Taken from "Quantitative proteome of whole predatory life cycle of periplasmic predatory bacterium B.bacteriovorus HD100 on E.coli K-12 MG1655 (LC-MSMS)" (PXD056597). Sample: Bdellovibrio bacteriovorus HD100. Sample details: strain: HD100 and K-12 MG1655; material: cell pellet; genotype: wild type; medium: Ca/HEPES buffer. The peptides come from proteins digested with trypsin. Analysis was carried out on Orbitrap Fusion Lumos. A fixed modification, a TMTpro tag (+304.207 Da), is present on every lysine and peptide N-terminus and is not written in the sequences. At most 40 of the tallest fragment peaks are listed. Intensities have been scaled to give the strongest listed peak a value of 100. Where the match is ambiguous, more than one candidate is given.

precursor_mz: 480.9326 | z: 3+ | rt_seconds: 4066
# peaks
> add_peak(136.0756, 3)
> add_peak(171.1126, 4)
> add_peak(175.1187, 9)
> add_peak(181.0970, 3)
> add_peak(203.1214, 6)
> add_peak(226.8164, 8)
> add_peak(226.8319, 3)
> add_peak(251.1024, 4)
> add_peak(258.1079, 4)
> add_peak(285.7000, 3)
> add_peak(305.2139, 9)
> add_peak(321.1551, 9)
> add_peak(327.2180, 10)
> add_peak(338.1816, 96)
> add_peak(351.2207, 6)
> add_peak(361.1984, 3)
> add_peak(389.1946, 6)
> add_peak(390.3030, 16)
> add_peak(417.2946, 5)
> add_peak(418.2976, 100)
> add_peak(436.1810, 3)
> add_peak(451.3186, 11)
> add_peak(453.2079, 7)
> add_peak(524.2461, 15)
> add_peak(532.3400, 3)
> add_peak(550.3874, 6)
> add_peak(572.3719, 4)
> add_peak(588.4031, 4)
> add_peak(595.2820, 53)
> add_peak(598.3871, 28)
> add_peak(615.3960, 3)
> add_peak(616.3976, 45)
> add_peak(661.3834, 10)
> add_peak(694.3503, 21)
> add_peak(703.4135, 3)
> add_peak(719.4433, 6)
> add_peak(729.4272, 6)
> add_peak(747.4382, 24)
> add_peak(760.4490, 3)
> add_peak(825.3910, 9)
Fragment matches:
175.1187 y(1) +R
338.1816 y(2) +Y
453.2079 y(3) +D
524.2461 y(4) +A
595.2820 y(5) +A
694.3503 y(6) +V
825.3910 y(7) +M
418.2976 b(1) +I
616.3976 b(3) +PT
747.4382 b(4) +M
321.1551 y(2)-NH3
436.1810 y(3)-NH3
598.3871 b(3)-H2O
729.4272 b(4)-H2O
390.3030 a(1)
588.4031 a(3)
719.4433 a(4)
171.1126 internal VA
258.1079 internal AAD
136.0756 Y immonium
305.2139 cleaved tag
Best candidate: IPTMVAADYR
Confidence: 99%
Bonds covered: 8 of 9 | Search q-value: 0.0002 | Protein: Citrate synthase (cit, Q6MK98) | Protein's organism: Bdellovibrio bacteriovorus | Order not fixed by the main ion series: P2-T3